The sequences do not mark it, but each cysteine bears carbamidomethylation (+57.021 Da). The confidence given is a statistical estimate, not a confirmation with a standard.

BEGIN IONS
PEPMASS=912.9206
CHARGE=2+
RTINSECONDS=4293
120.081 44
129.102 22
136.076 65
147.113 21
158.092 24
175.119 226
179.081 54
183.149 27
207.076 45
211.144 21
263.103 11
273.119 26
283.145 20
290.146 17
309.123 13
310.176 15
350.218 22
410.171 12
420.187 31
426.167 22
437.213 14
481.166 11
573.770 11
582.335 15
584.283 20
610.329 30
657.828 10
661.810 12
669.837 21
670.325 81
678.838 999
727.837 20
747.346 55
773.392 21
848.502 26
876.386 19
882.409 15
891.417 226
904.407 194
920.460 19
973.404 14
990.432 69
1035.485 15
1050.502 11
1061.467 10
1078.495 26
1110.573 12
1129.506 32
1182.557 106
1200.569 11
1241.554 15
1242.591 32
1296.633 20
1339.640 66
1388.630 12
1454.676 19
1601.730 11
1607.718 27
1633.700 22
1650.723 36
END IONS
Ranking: {"[Carbamyl]-YFDPLRNEYFFDR": 0.99}
Elemental formula: C86H113N21O24 | Monoisotopic mass: 1823.8267 Da | Residues the ladder does not order: F2-D3, P4-L5
Assigned peaks: [(678.838, "y10 2+"), (175.119, "y1"), (904.407, "precursor-NH3 2+"), (670.325, "y10-NH3 2+"), (990.432, "y7"), (1339.640, "y10-NH3"), (136.076, "immonium Y"), (747.346, "y5"), (179.081, "a1"), (207.076, "b1"), (120.081, "immonium F"), (1650.723, "b12"), (1129.506, "y8-NH3"), (1242.591, "y9-NH3"), (420.187, "y3-NH3"), (610.329, "int PLRNE"), (183.149, "int PL-CO"), (273.119, "y2-NH3"), (1078.495, "b8"), (158.092, "y1-NH3"), (1633.700, "b12-NH3"), (211.144, "int PL"), (669.837, "y10-H2O 2+"), (773.392, "int PLRNEY"), (727.837, "y11-NH3 2+"), (584.283, "y4"), (876.386, "y6"), (1454.676, "y11-NH3"), (290.146, "y2"), (1241.554, "b9"), (437.213, "y3"), (973.404, "y7-NH3"), (1388.630, "b10"), (410.171, "int FFD"), (1601.730, "y12-NH3"), (573.770, "y8 2+"), (1050.502, "a8"), (263.103, "int FD"), (1061.467, "b8-NH3")]

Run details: Sample source (organism): Homo sapiens. The sample: clinical group: histologically normal; time: adult; material: CD4+ T cells; extract: basic reversed-phase peptide fractionation; method: basic reversed-phase fractionation, LTQ Orbitrap Elite; fraction: 20. The peptides result from digestion with trypsin. Tandem mass spectra were obtained by HCD.